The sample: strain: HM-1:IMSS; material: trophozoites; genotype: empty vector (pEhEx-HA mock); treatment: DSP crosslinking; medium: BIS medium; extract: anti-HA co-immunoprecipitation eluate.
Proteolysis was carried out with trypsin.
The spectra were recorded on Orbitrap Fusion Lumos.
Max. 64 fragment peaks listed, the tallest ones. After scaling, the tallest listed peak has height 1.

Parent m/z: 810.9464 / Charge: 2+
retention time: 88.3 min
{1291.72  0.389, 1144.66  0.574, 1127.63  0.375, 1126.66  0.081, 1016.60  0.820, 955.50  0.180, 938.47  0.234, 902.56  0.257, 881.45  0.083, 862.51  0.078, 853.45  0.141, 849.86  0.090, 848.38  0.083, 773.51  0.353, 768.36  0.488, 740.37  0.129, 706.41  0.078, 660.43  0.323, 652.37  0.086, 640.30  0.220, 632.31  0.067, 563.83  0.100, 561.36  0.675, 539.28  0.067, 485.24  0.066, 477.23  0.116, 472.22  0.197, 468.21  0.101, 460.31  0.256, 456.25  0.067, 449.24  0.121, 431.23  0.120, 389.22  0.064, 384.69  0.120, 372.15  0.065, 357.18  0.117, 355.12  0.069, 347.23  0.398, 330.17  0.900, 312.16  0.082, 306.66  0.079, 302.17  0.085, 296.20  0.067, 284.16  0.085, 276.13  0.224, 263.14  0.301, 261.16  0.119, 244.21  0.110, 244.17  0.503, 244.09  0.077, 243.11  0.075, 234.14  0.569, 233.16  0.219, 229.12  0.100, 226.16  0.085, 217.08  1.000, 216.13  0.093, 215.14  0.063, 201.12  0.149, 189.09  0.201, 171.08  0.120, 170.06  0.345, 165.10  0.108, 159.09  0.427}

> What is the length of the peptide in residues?
Residues: 14.

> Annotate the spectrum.
a2 (189.09); internal VT (201.12); internal TL (215.14); y2-H2O (216.13); b2 (217.08); internal DL (229.12); internal LF-CO (233.16); y2 (234.14); internal QN (243.11); internal NE (244.09); internal LF (261.16); internal FQ (276.13); a3 (302.17); b3-H2O (312.16); b3 (330.17); y3 (347.23); internal NEL (357.18); internal QNE (372.15); internal LFQ (389.22); a4 (449.24); internal NELV (456.25); y4 (460.31); b4 (477.23); internal QNEL (485.24); y5 (561.36); y10-H2O++ (563.83); y6 (660.43); y7 (773.51); b7 (848.38); y8 (902.56); y9 (1016.60); y10-H2O (1126.66); y10-NH3 (1127.63); y10 (1144.66); y11 (1291.72)

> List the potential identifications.
TDLFQNELVTLLSK
Reliability: 99%

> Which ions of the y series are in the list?
y2, y3, y4, y5, y6, y7, y8, y9, y10 and y11.

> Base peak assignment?
It is b2 at m/z 217.08: the first 2 residues (TD), charge 1+.

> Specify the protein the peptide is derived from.
ubiquitinyl hydrolase 1 (EHI_045440, C4LTF7), residues 736 to 749.